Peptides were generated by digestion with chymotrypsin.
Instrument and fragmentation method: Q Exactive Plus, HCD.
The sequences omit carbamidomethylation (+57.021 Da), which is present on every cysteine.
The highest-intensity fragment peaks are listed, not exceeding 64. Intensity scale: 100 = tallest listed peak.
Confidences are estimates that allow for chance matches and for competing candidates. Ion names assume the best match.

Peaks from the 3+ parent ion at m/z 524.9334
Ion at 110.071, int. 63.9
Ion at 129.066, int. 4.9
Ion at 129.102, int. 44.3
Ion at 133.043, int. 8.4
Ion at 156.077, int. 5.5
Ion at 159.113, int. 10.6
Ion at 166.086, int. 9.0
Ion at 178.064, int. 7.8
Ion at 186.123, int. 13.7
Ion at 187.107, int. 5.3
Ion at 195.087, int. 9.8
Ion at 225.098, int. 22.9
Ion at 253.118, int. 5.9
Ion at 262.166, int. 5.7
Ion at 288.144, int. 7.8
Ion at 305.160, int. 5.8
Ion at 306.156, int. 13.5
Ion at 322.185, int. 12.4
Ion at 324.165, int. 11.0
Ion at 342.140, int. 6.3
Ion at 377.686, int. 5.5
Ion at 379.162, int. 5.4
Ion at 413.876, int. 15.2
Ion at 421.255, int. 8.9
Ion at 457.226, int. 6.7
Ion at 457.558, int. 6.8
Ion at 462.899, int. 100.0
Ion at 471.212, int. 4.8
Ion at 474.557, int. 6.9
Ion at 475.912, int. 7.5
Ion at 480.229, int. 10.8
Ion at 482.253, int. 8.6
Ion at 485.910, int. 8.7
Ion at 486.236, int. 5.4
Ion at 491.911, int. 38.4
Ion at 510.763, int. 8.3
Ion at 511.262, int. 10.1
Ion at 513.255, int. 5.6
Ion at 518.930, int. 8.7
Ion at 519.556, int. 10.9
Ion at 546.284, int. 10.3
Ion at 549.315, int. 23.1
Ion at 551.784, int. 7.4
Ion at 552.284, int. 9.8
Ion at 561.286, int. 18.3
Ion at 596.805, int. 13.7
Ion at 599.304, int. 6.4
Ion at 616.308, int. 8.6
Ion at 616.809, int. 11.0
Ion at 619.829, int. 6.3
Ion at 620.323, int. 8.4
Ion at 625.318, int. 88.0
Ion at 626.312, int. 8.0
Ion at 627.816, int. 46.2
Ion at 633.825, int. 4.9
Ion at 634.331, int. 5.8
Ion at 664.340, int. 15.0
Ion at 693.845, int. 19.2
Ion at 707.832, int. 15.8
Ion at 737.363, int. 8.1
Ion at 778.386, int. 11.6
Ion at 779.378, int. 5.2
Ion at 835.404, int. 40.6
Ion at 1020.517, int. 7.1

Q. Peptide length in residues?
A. 15 amino acid residues.

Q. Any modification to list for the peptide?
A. No, none to report.

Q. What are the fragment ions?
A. immonium H at 110.07; int. GA at 129.07; a2 at 159.11; y1 at 166.09; int. GK at 186.12; b2 at 187.11; int. HG at 195.09; int. SH at 225.10; y2-NH3 at 305.16; b3-H2O at 306.16; y2 at 322.19; b3 at 324.17; y3 at 421.26; y13^3 at 462.90; y8^2 at 482.25; y14^3 at 491.91; y9^2 at 510.76; y9^2 iso1 at 511.26; parent-H2O^3 at 518.93; y4 at 549.32; y10-H2O^2 at 552.28; y10^2 at 561.29; y11^2 at 596.81; y12-H2O^2 at 616.31; y12-NH3^2 at 616.81; y12^2 at 625.32; b13^2 at 626.31; y5 at 664.34; y13^2 at 693.85; y14^2 at 737.36; y6 at 778.39; y7 at 835.40; y9 at 1020.52

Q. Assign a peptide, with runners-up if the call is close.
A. VSHGATGKGNDQVRF (99%)